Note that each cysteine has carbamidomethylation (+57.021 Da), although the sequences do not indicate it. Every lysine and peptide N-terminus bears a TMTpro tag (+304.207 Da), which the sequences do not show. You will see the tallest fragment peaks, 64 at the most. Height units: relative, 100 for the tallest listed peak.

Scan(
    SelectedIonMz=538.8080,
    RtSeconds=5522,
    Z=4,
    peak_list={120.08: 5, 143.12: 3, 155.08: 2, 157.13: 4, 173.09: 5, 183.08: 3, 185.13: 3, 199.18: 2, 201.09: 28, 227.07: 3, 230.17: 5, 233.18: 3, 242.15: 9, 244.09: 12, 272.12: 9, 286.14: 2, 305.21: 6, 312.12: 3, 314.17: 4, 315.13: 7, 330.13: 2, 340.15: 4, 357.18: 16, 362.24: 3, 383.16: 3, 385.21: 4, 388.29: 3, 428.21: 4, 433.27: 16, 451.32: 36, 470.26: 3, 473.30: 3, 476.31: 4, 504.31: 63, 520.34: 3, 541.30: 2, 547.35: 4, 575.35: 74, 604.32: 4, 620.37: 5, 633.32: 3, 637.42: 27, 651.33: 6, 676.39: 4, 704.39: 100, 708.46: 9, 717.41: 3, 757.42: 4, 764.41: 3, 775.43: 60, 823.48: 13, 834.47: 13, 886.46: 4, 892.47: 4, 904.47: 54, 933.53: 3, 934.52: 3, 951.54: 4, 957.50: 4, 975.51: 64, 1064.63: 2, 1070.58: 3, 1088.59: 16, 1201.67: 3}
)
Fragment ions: 451.32 y1+ +K | 637.42 y3+ +VS | 708.46 y4+ +A | 823.48 y5+ +D | 951.54 y6+ +Q | 1064.63 y7+ +L | 362.24 b1+ +G | 433.27 b2+ +A | 504.31 b3+ +A | 575.35 b4+ +A | 704.39 b5+ +E | 775.43 b6+ +A | 904.47 b7+ +E | 975.51 b8+ +A | 1088.59 b9+ +I | 1201.67 b10+ +L | 520.34 y2-H2O+ | 933.53 y6-H2O+ | 934.52 y6-NH3+ | 757.42 b6-H2O+ | 886.46 b7-H2O+ | 957.50 b8-H2O+ | 1070.58 b9-H2O+ | 476.31 a3+ | 547.35 a4+ | 676.39 a5+ | 157.13 internal AI-CO | 173.09 internal AE-CO | 183.08 internal AE-H2O | 185.13 internal AI | 201.09 internal AE | 242.15 internal LQ | 244.09 internal QD | 272.12 internal AAE | 286.14 internal DAV | 312.12 internal EAE-H2O | 314.17 internal EAI | 315.13 internal QDA | 330.13 internal EAE | 357.18 internal LQD | 385.21 internal AEAI | 428.21 internal LQDA | 470.26 internal ILQD | 305.21 tag ion
Plausible peptides:
1) GAAAEAEAILQDAVSK	99%
Elemental formula: C81[13C]14H160N20[15N]4O31 | Share of listed intensity explained: 90% | Bond coverage: 14 of 15 | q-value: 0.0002 | Precursor neutral mass: 2151.203 Da

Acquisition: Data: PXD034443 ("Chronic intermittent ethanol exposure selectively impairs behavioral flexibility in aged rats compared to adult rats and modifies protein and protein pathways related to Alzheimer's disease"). Sample from Rattus norvegicus. Digestion enzyme: trypsin. Tandem mass spectra were obtained on Q Exactive HF.